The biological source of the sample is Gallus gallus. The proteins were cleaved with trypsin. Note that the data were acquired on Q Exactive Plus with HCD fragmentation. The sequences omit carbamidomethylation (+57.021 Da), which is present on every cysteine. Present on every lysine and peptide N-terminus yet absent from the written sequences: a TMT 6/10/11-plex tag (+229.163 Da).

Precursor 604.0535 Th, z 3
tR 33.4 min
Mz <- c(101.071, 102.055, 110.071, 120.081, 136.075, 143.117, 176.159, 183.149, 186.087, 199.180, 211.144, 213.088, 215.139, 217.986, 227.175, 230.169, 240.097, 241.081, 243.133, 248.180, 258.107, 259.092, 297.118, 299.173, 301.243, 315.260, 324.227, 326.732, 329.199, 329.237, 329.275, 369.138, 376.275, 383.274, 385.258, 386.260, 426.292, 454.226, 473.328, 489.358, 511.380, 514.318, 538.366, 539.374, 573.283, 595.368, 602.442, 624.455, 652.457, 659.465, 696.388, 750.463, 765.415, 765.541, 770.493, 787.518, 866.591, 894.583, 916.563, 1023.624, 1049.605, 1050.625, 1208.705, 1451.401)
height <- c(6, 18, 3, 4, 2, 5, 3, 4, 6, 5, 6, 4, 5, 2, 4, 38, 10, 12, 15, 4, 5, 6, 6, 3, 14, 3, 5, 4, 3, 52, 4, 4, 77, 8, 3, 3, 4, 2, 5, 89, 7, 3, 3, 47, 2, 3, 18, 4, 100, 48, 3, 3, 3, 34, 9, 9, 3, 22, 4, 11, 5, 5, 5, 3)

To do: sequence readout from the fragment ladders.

The precursor appears at m/z 604.0535 with charge 3+; its neutral mass is 1809.139 Da.

y series, read from the C-terminus, starting from water plus a proton (19.018):
y1 376.275: +357.257 = K(+229.16)
y2 489.358: +113.083 = L/I
y3 602.442: +113.084 = L/I
y4 659.465: +57.023 = G
y5 787.518: +128.053 = Q
y6 916.563: +129.045 = E
Remaining mass between the last y ion and MH+: 893.58 = a gap, not read here

b series | from N-terminus | start H+ (1.007):
b1 329.237: +328.230 = V with the terminal +229.16
b2 426.292: +97.055 = P
b3 539.374: +113.082 = L/I
b4 652.457: +113.083 = L/I
b5 765.541: +113.084 = L/I
b6 894.583: +129.042 = E
b7 1023.624: +129.041 = E
b9 1208.705: +185.081 = possibly A + N, or G + Q (order not shown)
Final b -> MH+ less water: 583.43 = a gap, not read here

The matched peptide reads VPILLEEQGIIK and has a calculated mass of 1809.138 Da. The steps do not tell L from I, so the letters chosen there are not shown by the ladders.

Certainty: 0.99
Peak annotations:
- b4, 652.457
- y2, 489.358
- y1, 376.275
- b1, 329.237
- y4, 659.465
- b3, 539.374
- tag ion, 230.169
- b5, 765.541
- b6, 894.583
- y3, 602.442
- immonium E, 102.055
- LE internal, 243.133
- a1, 301.243
- EE-H2O internal, 241.081
- b7, 1023.624
- EQ-H2O internal, 240.097
- y5-NH3, 770.493
- y5, 787.518
- a3, 511.380
- immonium Q, 101.071
- EE internal, 259.092
- QG internal, 186.087
- PI internal, 211.144
- EQ internal, 258.107
- IL-CO internal, 199.180
- LE-CO internal, 215.139
- b9, 1208.705
- PIL internal, 324.227
- IL internal, 227.175
- y6, 916.563
- b2, 426.292
- PI-CO internal, 183.149
- a6, 866.591